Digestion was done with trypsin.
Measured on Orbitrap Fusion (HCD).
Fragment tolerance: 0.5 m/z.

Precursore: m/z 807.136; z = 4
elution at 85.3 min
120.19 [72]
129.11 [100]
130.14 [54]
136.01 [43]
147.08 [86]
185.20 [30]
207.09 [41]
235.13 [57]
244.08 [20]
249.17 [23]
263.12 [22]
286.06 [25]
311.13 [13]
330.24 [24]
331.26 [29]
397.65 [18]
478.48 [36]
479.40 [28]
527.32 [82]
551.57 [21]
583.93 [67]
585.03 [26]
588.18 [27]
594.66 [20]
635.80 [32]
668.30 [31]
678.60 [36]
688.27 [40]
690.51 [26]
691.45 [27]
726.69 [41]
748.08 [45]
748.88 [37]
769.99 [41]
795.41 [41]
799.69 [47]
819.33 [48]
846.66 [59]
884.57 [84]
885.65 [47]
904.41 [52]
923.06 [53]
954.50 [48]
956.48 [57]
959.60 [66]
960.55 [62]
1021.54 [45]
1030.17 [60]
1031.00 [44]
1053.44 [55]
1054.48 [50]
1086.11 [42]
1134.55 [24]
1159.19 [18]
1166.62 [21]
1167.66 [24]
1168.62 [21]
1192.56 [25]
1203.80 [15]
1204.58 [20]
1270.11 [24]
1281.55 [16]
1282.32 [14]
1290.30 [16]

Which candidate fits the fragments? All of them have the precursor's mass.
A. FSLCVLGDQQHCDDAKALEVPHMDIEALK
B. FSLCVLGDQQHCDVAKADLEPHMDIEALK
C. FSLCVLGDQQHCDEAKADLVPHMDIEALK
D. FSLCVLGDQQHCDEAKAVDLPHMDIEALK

D, namely FSLCVLGDQQHCDEAKAVDLPHMDIEALK. The b and y ion matches total 17 for A, 16 for B, 18 for C and 21 for D.

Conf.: 99%
Labelled peaks:
ion	m/z
y(1)-H2O	129.11
y(1)	147.08
y(14)³⁺ or y(9)²⁺	527.32
imm F	120.19
y(10)²⁺	583.93
y(8)	956.48
b(2)	235.13
y(9)	1053.44
y(7)	819.33
a(2)	207.09
y(6)	688.27
y(3)	331.26
b(3)-H2O	330.24
y(10)	1166.62
y(11)	1281.55